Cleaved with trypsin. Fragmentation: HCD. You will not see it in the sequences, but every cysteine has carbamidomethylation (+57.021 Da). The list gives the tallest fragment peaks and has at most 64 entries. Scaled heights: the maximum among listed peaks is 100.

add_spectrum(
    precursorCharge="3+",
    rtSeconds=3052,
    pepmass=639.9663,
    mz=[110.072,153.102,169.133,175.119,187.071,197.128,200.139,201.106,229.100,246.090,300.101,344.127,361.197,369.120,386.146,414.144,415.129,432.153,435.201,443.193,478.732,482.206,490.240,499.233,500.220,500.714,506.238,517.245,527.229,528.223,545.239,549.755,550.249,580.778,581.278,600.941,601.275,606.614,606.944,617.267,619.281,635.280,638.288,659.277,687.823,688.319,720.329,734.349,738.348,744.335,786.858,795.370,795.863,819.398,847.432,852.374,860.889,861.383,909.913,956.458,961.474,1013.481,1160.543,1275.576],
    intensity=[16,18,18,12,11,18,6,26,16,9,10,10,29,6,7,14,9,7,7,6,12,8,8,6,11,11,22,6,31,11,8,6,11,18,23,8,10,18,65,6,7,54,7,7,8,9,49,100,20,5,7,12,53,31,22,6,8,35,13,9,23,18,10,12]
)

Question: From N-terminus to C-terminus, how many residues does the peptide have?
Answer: Peptide length = 16 residues.

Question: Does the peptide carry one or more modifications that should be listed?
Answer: Yes. Reportable: deamidation on N4.

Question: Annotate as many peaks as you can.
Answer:
175.119  y1 +R
361.197  y2 +W
490.240  y3 +E
619.281  y4 +E
720.329  y5 +T
819.398  y6 +V
956.458  y7 +H
478.732  y7 2+
1013.481  y8 +G
1160.543  y9 +F
580.778  y9 2+
1275.576  y10 +D
638.288  y10 2+
687.823  y11 2+ +V
738.348  y12 2+ +T
795.863  y13 2+ +N[Deamidated]
861.383  y14 2+ +M
909.913  y15 2+ +P
606.944  y15 3+
197.128  b2 +VP
443.193  b4 +MN[Deamidated]
550.249  b10 2+
601.275  y4-H2O
786.858  y13-H2O 2+
852.374  y14-H2O 2+
169.133  a2
201.106  internal PM-CO
229.100  internal PM
344.127  internal PMN[Deamidated]
110.072  imm H
581.278  y9 2+ isotope
688.319  y11 2+ isotope

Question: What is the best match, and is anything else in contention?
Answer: VPMN[Deamidated]TVDFGHVTEEWR
Match probability: 0.99